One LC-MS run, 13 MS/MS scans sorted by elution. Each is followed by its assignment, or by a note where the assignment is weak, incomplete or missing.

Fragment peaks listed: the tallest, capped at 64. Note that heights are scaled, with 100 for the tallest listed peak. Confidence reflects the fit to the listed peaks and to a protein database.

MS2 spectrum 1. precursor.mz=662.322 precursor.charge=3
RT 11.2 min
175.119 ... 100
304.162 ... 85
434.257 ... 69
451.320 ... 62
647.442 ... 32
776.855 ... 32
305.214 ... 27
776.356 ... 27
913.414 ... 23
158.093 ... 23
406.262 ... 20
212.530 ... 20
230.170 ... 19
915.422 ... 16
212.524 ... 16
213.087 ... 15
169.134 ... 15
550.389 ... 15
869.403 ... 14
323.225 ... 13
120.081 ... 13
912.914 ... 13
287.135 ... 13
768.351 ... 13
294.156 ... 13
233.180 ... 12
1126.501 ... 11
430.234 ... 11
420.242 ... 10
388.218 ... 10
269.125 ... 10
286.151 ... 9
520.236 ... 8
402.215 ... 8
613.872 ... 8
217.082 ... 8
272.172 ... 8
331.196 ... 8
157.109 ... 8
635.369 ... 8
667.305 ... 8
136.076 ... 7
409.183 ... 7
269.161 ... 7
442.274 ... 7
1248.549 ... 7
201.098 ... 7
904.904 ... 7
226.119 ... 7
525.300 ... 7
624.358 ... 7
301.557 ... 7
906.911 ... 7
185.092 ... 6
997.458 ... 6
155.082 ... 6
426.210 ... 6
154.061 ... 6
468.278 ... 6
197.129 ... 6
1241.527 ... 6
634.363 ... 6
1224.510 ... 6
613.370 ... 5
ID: (tmtpro)-EPGRDEQTTFSEER
Conf.: near certain
Formula: C76[13C]7H130N22[15N]2O32; Precursor neutral mass: 1983.944 Da
Labelled peaks: 120.081 is Imm-F; 155.082 is internal-PG; 157.109 is y1-H2O; 158.093 is y1-NH3; 175.119 is y1; 217.082 is internal-SE; 286.151 is y2-H2O; 287.135 is y2-NH3; 304.162 is y2; 305.214 is tag ion; 406.262 is a1; 426.210 is internal-PGRD; 430.234 is b5²⁺; 434.257 is b1; 520.236 is y4; 667.305 is y5; 768.351 is y6; 776.356 is y13²⁺; 776.855 is y13²⁺ 13C; 869.403 is y7; 997.458 is y8; 1126.501 is y9; 1224.510 is y10-NH3; 1241.527 is y10

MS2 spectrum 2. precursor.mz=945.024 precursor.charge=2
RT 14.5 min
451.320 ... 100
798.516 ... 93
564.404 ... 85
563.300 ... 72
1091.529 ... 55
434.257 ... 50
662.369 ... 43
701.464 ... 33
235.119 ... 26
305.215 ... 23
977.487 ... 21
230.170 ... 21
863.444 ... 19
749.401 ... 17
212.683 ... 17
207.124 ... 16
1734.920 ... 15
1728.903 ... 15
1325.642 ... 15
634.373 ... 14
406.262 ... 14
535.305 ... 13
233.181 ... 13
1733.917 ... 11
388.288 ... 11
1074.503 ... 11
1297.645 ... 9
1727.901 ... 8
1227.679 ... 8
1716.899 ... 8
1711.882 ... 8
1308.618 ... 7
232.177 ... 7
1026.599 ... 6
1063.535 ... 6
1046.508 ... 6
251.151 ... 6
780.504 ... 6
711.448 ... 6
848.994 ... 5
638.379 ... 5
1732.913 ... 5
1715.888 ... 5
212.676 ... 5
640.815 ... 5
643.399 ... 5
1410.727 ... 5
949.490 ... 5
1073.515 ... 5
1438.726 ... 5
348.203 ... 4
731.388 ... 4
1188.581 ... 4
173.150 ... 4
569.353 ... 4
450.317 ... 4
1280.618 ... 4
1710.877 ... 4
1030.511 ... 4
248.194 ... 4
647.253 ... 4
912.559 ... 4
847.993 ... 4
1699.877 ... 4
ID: (tmtpro)-EEVSNNNPHLK(tmtpro)
Conf.: near certain
Formula: C69[13C]14H135N19[15N]4O26; Source protein: GrpE protein homolog 1, mitochondrial (Grpel1, P97576); Precursor neutral mass: 1888.033 Da
Labelled peaks: 207.124 is internal-PH-CO; 235.119 is internal-PH; 251.151 is internal-HL; 305.215 is tag ion; 348.203 is internal-PHL; 406.262 is a1; 434.257 is b1; 451.320 is y1; 535.305 is a2; 563.300 is b2; 564.404 is y2; 634.373 is a3; 662.369 is b3; 701.464 is y3; 731.388 is b4-H2O; 749.401 is b4; 780.504 is y4-H2O; 798.516 is y4; 863.444 is b5; 912.559 is y5; 949.490 is a6; 977.487 is b6; 1026.599 is y6; 1063.535 is a7; 1073.515 is b7-H2O; 1074.503 is b7-NH3; 1091.529 is b7; 1188.581 is b8; 1227.679 is y8; 1297.645 is a9; 1308.618 is b9-NH3; 1325.642 is b9; 1410.727 is a10; 1438.726 is b10

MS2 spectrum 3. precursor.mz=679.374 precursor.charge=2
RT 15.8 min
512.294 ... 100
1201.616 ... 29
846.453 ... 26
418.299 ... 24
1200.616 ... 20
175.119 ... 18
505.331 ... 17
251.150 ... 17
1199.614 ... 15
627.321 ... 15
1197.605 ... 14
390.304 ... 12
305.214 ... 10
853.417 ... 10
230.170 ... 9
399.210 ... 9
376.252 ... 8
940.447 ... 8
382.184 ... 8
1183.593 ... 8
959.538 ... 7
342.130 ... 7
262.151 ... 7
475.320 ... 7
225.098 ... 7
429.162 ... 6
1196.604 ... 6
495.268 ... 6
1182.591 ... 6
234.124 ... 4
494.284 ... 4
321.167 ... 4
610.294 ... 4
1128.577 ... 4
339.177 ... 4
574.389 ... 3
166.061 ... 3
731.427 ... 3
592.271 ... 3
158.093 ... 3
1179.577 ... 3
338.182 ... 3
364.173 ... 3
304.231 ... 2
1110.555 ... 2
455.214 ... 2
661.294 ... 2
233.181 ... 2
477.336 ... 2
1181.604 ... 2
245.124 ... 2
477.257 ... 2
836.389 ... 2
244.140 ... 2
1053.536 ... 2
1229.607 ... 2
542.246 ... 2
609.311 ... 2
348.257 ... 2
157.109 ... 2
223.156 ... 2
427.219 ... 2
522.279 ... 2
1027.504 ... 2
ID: (tmtpro)-LSPEDIHSR
Conf.: near certain
Formula: C52[13C]7H97N15[15N]2O19; Source protein: Tyrosine-protein phosphatase non-receptor type substrate 1 (Sirpa, P97710); Precursor neutral mass: 1356.733 Da
Labelled peaks: 157.109 is y1-H2O; 158.093 is y1-NH3; 175.119 is y1; 223.156 is internal-IH-CO; 225.098 is internal-HS; 244.140 is y2-H2O; 245.124 is y2-NH3; 251.150 is internal-IH; 262.151 is y2; 305.214 is tag ion; 338.182 is internal-IHS; 342.130 is internal-PED; 382.184 is y3-NH3; 390.304 is a1; 399.210 is y3; 418.299 is b1; 429.162 is internal-SPED; 455.214 is internal-PEDI; 477.336 is a2; 494.284 is y4-H2O; 495.268 is y4-NH3; 505.331 is b2; 512.294 is y4; 574.389 is a3; 592.271 is internal-PEDIH; 609.311 is y5-H2O; 610.294 is y5-NH3; 627.321 is y5; 731.427 is b4; 836.389 is y7-NH3; 846.453 is b5; 853.417 is y7; 940.447 is y8; 959.538 is b6

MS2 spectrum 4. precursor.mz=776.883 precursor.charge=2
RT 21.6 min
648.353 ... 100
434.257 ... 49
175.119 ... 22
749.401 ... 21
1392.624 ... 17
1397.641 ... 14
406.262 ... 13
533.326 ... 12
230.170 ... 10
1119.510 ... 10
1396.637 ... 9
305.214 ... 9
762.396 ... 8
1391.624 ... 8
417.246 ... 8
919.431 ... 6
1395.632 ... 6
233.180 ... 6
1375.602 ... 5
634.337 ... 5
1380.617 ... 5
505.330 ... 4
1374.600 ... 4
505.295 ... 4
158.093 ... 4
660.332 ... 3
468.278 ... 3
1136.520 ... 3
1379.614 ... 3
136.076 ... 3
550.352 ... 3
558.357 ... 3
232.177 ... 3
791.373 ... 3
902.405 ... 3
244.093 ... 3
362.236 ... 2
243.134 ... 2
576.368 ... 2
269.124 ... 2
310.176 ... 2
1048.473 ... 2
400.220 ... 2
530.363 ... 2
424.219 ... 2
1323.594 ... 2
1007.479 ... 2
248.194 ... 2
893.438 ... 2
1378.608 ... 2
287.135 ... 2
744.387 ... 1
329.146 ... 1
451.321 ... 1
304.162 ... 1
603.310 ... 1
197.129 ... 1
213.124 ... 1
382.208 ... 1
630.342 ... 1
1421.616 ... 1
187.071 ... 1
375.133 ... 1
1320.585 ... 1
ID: (tmtpro)-EAEQMGGELER
Conf.: near certain
Formula: C57[13C]7H106N16[15N]2O24S; Source protein: Nuclear mitotic apparatus protein 1 (Numa1, F1LW91); Precursor neutral mass: 1551.751 Da
Labelled peaks: 158.093 is y1-NH3; 175.119 is y1; 244.093 is internal-GGE; 287.135 is y2-NH3; 304.162 is y2; 305.214 is tag ion; 329.146 is internal-AEQ; 375.133 is internal-MGGE; 400.220 is y3-NH3; 406.262 is a1; 417.246 is y3; 434.257 is b1; 505.295 is b2; 603.310 is y5; 634.337 is b3; 660.332 is y6; 744.387 is b4-H2O; 762.396 is b4; 791.373 is y7; 893.438 is b5; 902.405 is y8-NH3; 919.431 is y8; 1007.479 is b7; 1048.473 is y9; 1119.510 is y10; 1136.520 is b8

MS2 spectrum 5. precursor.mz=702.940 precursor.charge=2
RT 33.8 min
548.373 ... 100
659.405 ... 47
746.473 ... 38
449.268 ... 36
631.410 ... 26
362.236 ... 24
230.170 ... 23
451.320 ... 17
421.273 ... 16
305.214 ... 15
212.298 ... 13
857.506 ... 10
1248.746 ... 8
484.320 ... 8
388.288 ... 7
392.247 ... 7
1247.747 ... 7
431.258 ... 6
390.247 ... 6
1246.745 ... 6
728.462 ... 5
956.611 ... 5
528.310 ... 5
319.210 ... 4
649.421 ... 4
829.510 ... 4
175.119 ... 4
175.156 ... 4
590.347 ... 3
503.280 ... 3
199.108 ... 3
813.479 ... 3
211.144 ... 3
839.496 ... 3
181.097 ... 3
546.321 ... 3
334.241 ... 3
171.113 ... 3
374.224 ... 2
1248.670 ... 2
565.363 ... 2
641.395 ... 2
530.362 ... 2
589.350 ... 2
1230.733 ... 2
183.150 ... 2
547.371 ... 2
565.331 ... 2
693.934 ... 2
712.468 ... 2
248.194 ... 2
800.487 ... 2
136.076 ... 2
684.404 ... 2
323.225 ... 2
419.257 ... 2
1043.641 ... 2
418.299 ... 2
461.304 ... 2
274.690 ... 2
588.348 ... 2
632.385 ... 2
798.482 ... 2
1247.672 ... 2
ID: (tmtpro)-GSPLPTPK(tmtpro)
Conf.: near certain
Formula: C52[13C]14H111N11[15N]4O17; Source protein: Serine/threonine-protein kinase BRSK2 (Brsk2, D3ZML2); Precursor neutral mass: 1403.865 Da
Labelled peaks: 171.113 is internal-PT-CO; 181.097 is internal-PT-H2O; 183.150 is internal-PL-CO; 199.108 is internal-PT; 211.144 is internal-PL; 305.214 is tag ion; 334.241 is a1; 362.236 is b1; 421.273 is a2; 431.258 is b2-H2O; 449.268 is b2; 451.320 is y1; 528.310 is b3-H2O; 530.362 is y2-H2O; 546.321 is b3; 548.373 is y2; 631.410 is y3-H2O; 641.395 is b4-H2O; 649.421 is y3; 659.405 is b4; 693.934 is precursor-H2O²⁺; 728.462 is y4-H2O; 746.473 is y4; 829.510 is a6; 839.496 is b6-H2O; 857.506 is b6; 956.611 is y6; 1043.641 is y7

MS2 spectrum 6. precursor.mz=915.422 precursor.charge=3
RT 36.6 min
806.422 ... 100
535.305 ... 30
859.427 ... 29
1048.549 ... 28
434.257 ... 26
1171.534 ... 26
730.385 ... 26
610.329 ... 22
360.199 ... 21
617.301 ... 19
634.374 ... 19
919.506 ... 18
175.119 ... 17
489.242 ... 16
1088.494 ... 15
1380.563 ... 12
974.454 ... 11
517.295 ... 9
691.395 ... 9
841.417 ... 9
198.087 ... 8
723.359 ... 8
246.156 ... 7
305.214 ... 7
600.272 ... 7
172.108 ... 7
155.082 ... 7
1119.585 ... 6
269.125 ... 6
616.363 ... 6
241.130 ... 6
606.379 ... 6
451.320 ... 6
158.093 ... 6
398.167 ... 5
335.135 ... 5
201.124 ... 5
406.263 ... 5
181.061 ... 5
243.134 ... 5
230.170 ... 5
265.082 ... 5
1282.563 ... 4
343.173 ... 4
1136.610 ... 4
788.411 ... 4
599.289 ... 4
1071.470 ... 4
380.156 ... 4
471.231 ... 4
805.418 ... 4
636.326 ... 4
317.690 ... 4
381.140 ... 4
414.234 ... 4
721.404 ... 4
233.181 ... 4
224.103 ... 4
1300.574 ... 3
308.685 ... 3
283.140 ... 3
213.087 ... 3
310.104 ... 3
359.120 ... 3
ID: (tmtpro)-ETVGDLEAM(ox)NEM(ox)NDELQENAR
Conf.: very likely
Formula: C103[13C]7H179N29[15N]2O46S2; Precursor neutral mass: 2743.244 Da
Labelled peaks: 158.093 is y1-NH3; 175.119 is y1; 201.124 is internal-TV; 243.134 is internal-LE; 246.156 is y2; 305.214 is tag ion; 343.173 is y3-NH3; 359.120 is internal-NDE; 360.199 is y3; 406.263 is a1; 434.257 is b1; 471.231 is y4-H2O; 489.242 is y4; 517.295 is b2-H2O; 535.305 is b2; 599.289 is y5-H2O; 600.272 is y5-NH3; 606.379 is a3; 616.363 is b3-H2O; 617.301 is y5; 634.374 is b3; 691.395 is b4; 730.385 is y6; 788.411 is b5-H2O; 806.422 is b5; 841.417 is y7-H2O; 859.427 is y7; 919.506 is b6; 974.454 is y8; 1048.549 is b7; 1071.470 is y9-NH3; 1088.494 is y9; 1119.585 is b8; 1171.534 is y10-CH4SO; 1300.574 is y11-CH4SO

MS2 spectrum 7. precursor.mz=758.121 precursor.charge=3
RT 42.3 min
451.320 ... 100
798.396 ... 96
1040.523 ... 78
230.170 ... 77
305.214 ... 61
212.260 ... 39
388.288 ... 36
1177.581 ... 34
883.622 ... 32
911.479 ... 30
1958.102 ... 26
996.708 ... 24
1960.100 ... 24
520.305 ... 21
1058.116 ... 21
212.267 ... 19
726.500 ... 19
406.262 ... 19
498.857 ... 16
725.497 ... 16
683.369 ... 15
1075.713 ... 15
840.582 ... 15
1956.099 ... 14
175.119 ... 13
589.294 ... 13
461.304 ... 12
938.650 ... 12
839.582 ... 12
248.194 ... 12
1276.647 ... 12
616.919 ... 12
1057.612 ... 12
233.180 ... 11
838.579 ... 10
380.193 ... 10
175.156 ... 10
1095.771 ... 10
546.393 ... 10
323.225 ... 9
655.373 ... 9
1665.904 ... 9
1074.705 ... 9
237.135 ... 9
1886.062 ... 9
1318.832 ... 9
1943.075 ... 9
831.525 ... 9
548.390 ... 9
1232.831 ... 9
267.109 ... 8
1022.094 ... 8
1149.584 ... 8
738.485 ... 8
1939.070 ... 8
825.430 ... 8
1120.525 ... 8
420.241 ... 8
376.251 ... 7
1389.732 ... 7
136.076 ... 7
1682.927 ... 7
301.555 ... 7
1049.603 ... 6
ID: (tmtpro)-TNYDIEHVIK(tmtpro)K(tmtpro)
Conf.: near certain
Formula: C85[13C]21H173N19[15N]6O28; Precursor neutral mass: 2271.341 Da
Labelled peaks: 136.076 is Imm-Y; 237.135 is internal-HV; 267.109 is internal-EH; 305.214 is tag ion; 380.193 is internal-IEH; 406.262 is b1; 451.320 is y1; 498.857 is y3²⁺; 520.305 is b2; 546.393 is internal-IK(tmtpro); 548.390 is y4²⁺; 589.294 is b7²⁺; 616.919 is y5²⁺; 655.373 is a3; 683.369 is b3; 798.396 is b4; 883.622 is y2; 911.479 is b5; 996.708 is y3; 1040.523 is b6; 1095.771 is y4; 1149.584 is a7; 1177.581 is b7; 1232.831 is y5; 1276.647 is b8; 1389.732 is b9

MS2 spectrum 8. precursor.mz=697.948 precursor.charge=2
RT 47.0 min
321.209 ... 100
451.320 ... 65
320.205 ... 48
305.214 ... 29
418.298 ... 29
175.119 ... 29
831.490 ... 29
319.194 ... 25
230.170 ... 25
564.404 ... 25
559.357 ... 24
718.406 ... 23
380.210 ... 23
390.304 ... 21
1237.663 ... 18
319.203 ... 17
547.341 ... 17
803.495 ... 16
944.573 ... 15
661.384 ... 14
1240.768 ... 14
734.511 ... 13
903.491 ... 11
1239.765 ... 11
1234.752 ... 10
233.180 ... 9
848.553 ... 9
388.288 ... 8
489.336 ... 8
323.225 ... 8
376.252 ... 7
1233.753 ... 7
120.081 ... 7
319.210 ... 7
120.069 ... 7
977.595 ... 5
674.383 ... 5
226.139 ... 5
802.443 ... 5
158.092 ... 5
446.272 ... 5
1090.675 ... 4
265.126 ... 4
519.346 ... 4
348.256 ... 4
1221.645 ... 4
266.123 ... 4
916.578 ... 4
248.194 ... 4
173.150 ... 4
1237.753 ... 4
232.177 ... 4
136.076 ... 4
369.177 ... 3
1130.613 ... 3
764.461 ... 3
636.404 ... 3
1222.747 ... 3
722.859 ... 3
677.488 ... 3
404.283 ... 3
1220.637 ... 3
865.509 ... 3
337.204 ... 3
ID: (tmtpro)-LENGLIK(tmtpro)
Conf.: likely
Other possibilities: (tmtpro)-LENGLLK(tmtpro) [long shot]; (tmtpro)-IENGLLK(tmtpro) [long shot]
Precursor neutral mass: 1393.881 Da
Labelled peaks under the best match: 305.214 is tag ion; 390.304 is a1; 418.298 is b1; 451.320 is y1; 519.346 is a2; 547.341 is b2; 564.404 is y2; 661.384 is b3; 677.488 is y3; 718.406 is b4; 734.511 is y4; 803.495 is a5; 831.490 is b5; 848.553 is y5; 916.578 is a6; 944.573 is b6; 977.595 is y6

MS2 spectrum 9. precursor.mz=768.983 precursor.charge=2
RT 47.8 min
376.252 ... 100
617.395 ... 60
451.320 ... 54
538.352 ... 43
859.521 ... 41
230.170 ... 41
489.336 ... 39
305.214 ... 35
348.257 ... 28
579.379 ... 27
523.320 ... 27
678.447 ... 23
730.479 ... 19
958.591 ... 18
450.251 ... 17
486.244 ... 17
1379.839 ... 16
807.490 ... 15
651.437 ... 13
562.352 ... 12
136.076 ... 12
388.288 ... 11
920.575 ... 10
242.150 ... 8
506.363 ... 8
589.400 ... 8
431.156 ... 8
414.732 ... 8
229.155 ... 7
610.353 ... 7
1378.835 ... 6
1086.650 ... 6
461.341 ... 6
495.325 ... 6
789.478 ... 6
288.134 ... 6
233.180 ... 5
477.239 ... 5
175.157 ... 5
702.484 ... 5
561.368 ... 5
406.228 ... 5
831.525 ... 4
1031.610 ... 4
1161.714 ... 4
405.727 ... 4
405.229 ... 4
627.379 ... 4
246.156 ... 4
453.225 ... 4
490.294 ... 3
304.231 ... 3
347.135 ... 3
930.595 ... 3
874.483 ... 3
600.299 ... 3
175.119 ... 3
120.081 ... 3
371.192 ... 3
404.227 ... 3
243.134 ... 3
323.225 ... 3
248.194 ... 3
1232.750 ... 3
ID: (tmtpro)-ALQLEVQK(tmtpro)
Conf.: near certain
Formula: C57[13C]14H123N13[15N]4O19; Source protein: Kinectin 1 (Ktn1, A0A8I6A4W2); Precursor neutral mass: 1535.951 Da
Labelled peaks: 242.150 is internal-LQ; 243.134 is internal-LE; 305.214 is tag ion; 348.257 is a1; 371.192 is internal-QLE; 376.252 is b1; 451.320 is y1; 461.341 is a2; 489.336 is b2; 561.368 is y2-H2O; 562.352 is y2-NH3; 579.379 is y2; 589.400 is a3; 617.395 is b3; 678.447 is y3; 702.484 is a4; 730.479 is b4; 789.478 is y4-H2O; 807.490 is y4; 831.525 is a5; 859.521 is b5; 920.575 is y5; 930.595 is a6; 958.591 is b6; 1031.610 is y6-NH3; 1086.650 is b7; 1161.714 is y7

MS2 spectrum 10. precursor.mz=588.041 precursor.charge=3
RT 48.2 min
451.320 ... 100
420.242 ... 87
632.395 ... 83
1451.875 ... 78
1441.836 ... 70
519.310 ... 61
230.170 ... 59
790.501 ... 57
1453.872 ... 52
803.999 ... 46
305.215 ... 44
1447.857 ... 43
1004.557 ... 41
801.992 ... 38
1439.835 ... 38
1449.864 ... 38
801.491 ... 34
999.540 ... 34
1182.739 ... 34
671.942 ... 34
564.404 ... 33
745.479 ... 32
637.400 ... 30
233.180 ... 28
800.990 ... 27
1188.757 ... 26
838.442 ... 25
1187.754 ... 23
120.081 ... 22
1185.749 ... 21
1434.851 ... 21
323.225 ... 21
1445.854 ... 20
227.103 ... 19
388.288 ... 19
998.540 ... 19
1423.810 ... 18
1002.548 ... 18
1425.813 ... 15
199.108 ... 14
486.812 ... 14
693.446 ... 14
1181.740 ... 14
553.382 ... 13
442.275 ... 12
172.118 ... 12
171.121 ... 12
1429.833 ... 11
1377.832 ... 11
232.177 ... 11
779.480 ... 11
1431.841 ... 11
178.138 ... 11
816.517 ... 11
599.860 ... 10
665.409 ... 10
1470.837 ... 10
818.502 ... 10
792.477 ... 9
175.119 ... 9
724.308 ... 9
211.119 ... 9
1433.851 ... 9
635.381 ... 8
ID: (tmtpro)-DVLLARPELK(tmtpro)
Conf.: near certain
Formula: C68[13C]14H142N16[15N]4O21; Source protein: Putative pre-mRNA-splicing factor ATP-dependent RNA helicase DHX32 (Dhx32, A6HX39); Precursor neutral mass: 1761.101 Da
Labelled peaks: 305.215 is tag ion; 420.242 is b1; 451.320 is y1; 486.812 is b6²⁺; 519.310 is b2; 564.404 is y2; 599.860 is b8²⁺; 632.395 is b3; 671.942 is y9²⁺; 693.446 is y3; 745.479 is b4; 790.501 is y4; 816.517 is b5

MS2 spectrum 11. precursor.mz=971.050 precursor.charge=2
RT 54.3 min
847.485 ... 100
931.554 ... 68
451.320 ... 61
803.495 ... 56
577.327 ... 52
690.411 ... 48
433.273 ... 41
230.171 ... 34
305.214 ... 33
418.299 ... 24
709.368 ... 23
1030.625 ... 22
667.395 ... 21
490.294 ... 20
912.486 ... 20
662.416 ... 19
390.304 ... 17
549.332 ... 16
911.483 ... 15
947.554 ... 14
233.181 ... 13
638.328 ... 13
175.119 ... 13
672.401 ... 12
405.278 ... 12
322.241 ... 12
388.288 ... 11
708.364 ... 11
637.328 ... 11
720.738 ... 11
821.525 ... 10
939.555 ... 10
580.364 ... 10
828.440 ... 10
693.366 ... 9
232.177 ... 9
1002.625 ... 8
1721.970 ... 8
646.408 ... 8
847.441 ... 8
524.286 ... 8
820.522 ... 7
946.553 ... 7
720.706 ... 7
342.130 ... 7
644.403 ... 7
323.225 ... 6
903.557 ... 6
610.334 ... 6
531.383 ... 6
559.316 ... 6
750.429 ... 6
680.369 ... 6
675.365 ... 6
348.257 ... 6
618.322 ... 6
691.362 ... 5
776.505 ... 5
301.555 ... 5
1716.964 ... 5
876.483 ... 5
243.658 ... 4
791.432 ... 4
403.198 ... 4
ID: (tmtpro)-QGSLIQVPM(ox)SEK(tmtpro)
Conf.: near certain
Formula: C72[13C]14H147N17[15N]4O26S; Source protein: Ras-specific guanine nucleotide-releasing factor 1 (Rasgrf1, P28818); Precursor neutral mass: 1940.085 Da
Labelled peaks: 305.214 is tag ion; 405.278 is a1; 433.273 is b1; 451.320 is y1; 490.294 is b2; 549.332 is a3; 559.316 is b3-H2O; 577.327 is b3; 580.364 is y2; 662.416 is a4; 667.395 is y3; 672.401 is b4-H2O; 690.411 is b4; 750.429 is y4-CH4SO; 803.495 is b5; 847.485 is y5-CH4SO; 903.557 is a6; 911.483 is y5; 931.554 is b6; 946.553 is y6-CH4SO; 1002.625 is a7; 1030.625 is b7

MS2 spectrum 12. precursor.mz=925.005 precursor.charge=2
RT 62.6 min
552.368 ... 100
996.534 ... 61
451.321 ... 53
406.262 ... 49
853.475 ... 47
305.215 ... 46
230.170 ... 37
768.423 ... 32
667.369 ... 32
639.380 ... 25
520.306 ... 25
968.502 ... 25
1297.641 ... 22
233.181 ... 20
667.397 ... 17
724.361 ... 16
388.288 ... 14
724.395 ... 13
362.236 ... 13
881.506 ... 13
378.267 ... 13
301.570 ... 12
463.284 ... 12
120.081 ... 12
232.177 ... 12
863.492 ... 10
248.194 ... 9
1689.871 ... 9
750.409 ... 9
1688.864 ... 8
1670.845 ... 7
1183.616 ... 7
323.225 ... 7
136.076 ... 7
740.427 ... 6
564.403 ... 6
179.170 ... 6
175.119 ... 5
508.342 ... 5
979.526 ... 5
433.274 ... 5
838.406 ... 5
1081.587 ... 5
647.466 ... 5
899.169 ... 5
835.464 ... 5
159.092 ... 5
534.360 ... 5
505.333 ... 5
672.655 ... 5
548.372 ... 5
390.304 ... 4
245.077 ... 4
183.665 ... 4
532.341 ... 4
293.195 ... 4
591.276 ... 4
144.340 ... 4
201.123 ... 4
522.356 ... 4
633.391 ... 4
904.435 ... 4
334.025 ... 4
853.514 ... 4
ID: (tmtpro)-TGGFTLDWDTK(tmtpro)
Conf.: near certain
Formula: C72[13C]14H131N15[15N]4O25; Source protein: FAD-dependent oxidoreductase domain-containing protein 1 (Foxred1, A6JYJ8); Precursor neutral mass: 1847.995 Da
Labelled peaks: 120.081 is Imm-F; 159.092 is Imm-W; 305.215 is tag ion; 378.267 is a1; 406.262 is b1; 451.321 is y1; 463.284 is b2; 520.306 is b3; 534.360 is y2-H2O; 552.368 is y2; 639.380 is a4; 667.369 is b4; 667.397 is y3; 740.427 is a5; 750.409 is b5-H2O; 768.423 is b5; 835.464 is y4-H2O; 853.475 is y4; 853.514 is a6; 863.492 is b6-H2O; 881.506 is b6; 968.502 is y5; 996.534 is b7; 1081.587 is y6; 1297.641 is b9

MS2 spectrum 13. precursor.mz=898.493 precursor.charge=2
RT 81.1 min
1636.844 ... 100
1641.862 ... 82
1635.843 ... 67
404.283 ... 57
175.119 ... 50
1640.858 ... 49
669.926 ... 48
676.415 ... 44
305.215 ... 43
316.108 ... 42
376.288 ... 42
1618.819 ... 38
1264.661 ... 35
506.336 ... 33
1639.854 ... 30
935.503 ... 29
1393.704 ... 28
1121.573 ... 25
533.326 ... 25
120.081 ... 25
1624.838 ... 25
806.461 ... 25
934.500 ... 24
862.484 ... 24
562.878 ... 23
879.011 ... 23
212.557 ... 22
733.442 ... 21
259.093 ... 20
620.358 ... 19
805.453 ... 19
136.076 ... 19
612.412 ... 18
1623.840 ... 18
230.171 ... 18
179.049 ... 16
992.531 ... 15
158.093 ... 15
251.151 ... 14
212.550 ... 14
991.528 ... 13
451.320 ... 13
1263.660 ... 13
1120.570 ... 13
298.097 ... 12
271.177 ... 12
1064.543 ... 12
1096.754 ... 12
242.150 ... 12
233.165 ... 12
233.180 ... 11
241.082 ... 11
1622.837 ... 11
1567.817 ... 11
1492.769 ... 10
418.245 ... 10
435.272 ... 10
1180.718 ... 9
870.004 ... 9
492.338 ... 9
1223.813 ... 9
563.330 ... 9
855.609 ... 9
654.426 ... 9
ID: (tmtpro)-VESLEEEIQFLR
Conf.: near certain
Formula: C74[13C]7H131N17[15N]2O26; Source protein: Glial fibrillary acidic protein (Gfap, P47819); Precursor neutral mass: 1794.971 Da
Labelled peaks: 120.081 is Imm-F; 158.093 is y1-NH3; 175.119 is y1; 271.177 is y2-NH3; 305.215 is tag ion; 376.288 is a1; 404.283 is b1; 418.245 is y3-NH3; 435.272 is y3; 533.326 is b2; 563.330 is y4; 620.358 is b3; 676.415 is y5; 733.442 is b4; 805.453 is y6; 862.484 is b5; 934.500 is y7; 935.503 is y7 13C; 991.528 is b6; 992.531 is b6 13C; 1120.570 is b7; 1263.660 is y10

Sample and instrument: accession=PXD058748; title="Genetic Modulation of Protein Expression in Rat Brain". The analysed material came from Rattus norvegicus. Conditions of this sample: material: whole brain. Digestion was done with trypsin. These are HCD spectra acquired on Orbitrap Fusion.